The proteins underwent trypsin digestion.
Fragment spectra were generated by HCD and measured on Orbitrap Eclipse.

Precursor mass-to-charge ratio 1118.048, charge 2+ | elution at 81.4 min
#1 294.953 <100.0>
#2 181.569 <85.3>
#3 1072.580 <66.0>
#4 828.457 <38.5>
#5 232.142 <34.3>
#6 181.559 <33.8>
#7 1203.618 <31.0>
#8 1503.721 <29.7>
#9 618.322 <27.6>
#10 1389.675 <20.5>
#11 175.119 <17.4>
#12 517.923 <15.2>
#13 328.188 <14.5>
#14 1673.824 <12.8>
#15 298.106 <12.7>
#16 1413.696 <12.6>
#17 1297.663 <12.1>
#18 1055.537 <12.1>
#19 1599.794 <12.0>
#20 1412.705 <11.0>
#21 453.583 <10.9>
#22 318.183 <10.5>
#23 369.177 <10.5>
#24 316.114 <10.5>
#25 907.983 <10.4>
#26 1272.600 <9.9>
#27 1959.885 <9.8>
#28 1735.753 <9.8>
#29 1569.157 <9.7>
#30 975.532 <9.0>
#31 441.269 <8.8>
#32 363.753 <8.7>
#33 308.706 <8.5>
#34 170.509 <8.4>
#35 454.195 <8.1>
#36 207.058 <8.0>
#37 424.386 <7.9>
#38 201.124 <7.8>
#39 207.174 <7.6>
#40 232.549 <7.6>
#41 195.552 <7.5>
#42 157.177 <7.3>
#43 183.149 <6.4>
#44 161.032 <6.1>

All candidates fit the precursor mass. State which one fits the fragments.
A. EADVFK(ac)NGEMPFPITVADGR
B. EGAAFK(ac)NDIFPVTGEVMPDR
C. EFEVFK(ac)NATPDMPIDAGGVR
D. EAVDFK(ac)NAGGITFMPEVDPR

The answer is A. Looking at matched b and y ions, we get 11 for A, 1 for B, 2 for C and 4 for D.

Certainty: 0.99
Peak assignments: 175.119 [y1+], 232.142 [y2+], 298.106 [b3-H2O+], 316.114 [b3+], 618.322 [y6+], 828.457 [y8+], 975.532 [y9+], 1055.537 [y10-NH3+], 1072.580 [y10+], 1203.618 [y11+], 1389.675 [y13+], 1503.721 [y14+], 1673.824 [y15+]